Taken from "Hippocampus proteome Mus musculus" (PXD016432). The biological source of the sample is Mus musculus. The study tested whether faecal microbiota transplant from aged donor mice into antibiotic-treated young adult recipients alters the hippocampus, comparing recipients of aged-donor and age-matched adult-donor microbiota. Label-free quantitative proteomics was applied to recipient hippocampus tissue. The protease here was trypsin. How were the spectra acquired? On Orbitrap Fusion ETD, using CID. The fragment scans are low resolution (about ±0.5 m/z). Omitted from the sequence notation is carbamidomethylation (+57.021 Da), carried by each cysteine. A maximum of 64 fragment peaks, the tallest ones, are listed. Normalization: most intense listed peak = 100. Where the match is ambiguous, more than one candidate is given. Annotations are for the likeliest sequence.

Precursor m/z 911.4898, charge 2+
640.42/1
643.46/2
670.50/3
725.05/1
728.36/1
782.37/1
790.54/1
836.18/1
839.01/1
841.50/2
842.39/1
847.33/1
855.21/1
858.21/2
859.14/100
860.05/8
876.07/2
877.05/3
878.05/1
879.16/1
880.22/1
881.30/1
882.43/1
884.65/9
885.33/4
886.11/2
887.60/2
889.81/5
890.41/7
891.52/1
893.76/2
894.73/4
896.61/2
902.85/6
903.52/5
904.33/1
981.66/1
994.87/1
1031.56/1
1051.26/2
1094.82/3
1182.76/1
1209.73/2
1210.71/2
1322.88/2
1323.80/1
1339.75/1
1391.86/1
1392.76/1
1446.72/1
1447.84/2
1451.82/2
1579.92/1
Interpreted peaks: [(1094.82, "y9"), (1209.73, "y10"), (902.85, "parent-H2O^2+"), (1210.71, "y10 iso1")]
Proposed peptide: NKQELDINNITTYKK (fairly high, 90%)
Chemical formula: C79H132N22O27; Calculated monoisotopic mass: 1820.9632 Da; Error: +1.0 ppm; Share of listed intensity explained: 6%; Cleavages seen: 2 of 14